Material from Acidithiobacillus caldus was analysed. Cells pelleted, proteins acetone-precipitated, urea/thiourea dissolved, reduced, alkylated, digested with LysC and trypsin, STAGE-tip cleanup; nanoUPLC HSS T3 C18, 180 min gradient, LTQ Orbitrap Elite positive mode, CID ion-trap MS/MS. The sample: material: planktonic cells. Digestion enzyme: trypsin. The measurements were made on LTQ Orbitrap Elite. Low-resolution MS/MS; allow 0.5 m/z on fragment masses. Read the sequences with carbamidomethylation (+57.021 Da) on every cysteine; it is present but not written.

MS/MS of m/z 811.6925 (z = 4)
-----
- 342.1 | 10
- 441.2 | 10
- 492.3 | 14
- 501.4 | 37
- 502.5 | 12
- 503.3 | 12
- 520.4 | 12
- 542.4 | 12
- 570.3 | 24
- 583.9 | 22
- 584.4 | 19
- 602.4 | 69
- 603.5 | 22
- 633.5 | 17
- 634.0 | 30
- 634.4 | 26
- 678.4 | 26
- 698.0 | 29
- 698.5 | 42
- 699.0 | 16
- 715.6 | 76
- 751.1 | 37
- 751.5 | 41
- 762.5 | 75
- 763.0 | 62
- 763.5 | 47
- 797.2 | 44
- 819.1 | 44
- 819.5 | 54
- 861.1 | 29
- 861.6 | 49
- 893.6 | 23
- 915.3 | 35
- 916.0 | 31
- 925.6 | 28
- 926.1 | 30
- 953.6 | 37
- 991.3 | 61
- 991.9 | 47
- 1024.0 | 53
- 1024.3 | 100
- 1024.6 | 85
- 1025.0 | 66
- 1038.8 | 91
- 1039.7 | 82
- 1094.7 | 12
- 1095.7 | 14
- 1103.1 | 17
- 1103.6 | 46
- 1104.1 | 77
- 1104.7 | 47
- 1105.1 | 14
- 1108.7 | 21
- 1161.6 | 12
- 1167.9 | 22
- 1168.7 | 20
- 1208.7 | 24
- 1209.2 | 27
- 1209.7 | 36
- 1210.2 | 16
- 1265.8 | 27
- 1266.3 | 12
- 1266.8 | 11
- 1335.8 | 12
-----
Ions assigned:
| m/z | ion |
|---|---|
| 501.4 | y4 |
| 602.4 | y5 |
| 715.6 | y6 |
| 1038.8 | y9 |
| 1167.9 | y10 |
| 861.1 | y15++ |
| 925.6 | y16++ |
| 991.9 | y26+++ |
| 1024.3 | y27+++ |
| 1095.7 | b10 |
| 583.9 | b11++ |
| 1265.8 | b12 |
| 633.5 | b12++ |
| 698.0 | b13++ |
| 762.5 | b14++ |
| 819.1 | b15++ |
| 1103.6 | b20++ |
| 1208.7 | b22++ |
| 1094.7 | b20-H2O++ |
| 502.5 | y4 isotope |
| 603.5 | y5 isotope |
| 1168.7 | y10 isotope |
Match: SSPSRQEPILAVEELPEDVEPLLLTNLVR
Confidence: very strong
Lower-ranked matches: none close
Mass error: +0.3 ppm
Share of listed intensity explained: 38%
Backbone bonds with an ion: 14 of 28
Taxon: Acidithiobacillus caldus